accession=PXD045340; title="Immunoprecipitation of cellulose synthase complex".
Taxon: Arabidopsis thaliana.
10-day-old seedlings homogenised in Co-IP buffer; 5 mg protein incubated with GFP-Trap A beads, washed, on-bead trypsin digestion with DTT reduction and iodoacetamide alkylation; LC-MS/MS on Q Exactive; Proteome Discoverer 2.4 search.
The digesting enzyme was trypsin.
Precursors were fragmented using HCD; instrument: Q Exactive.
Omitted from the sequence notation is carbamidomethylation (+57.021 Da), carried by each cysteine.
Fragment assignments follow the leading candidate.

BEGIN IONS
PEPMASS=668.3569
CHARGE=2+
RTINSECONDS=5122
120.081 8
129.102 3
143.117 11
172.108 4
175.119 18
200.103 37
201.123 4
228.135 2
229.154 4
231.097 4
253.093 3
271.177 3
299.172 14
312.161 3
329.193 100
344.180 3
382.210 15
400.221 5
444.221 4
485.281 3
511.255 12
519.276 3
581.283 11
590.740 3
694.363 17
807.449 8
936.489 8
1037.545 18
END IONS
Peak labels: y1 +R (175.119), y3 +PG (329.193), y4 +D (444.221), y5 +H (581.283), y6 +I (694.363), y7 +I (807.449), y8 +E (936.489), y9 +T (1037.545), y9++ (519.276), b2 +[+43.0058]-GV (200.103), b3 +V (299.172), b4 +T (400.221), b4-H2O (382.210), b5-H2O (511.255), a2 (172.108), a3 (271.177), int. VT (201.123), int. TE (231.097), int. HD (253.093), int. TEI (344.180)
Interpretation: [+43.0058]-GVVTEIIHDPGR (highly likely, 85%) / something unlisted (less likely, 15%)
Elemental formula: C57H94N18O19
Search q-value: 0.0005
Residues the ladder does not order: G1-V2, P10-G11